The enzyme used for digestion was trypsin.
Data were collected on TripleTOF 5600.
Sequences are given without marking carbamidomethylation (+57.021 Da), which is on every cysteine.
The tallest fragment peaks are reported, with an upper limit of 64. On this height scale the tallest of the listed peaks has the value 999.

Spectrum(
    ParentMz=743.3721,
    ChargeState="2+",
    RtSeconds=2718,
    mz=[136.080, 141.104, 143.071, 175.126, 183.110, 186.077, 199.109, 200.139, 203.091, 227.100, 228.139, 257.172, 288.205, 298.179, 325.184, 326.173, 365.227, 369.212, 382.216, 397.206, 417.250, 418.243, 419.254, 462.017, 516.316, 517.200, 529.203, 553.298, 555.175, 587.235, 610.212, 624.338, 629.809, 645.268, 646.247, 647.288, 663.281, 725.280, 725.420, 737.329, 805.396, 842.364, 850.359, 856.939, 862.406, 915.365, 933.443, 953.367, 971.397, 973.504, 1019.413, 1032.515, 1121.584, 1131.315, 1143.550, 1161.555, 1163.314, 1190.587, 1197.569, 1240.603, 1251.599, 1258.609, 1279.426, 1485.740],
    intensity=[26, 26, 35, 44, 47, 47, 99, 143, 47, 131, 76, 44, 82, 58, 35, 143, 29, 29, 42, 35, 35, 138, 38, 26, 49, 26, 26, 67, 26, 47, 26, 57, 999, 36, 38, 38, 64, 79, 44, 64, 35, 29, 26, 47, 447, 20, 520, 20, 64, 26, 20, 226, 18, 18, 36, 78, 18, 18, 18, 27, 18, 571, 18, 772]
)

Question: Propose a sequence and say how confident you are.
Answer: NLPEVAGCEVELR (near certain, 99%)

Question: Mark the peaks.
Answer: 629.809 is y11 2+; 1485.740 is precursor; 1258.609 is y11; 933.443 is y8; 862.406 is y7; 1032.515 is y9; 200.139 is a2; 326.173 is internal PEV; 288.205 is y2; 1161.555 is y10; 553.298 is b5; 624.338 is b6; 516.316 is y4; 1143.550 is y10-H2O; 325.184 is b3; 397.206 is internal PEVA; 417.250 is y3; 805.396 is y6; 1240.603 is y11-H2O

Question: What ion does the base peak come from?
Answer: You are looking at y11 2+ at m/z 629.809, which corresponds to the last 11 residues (PEVAGCEVELR), charge 2+.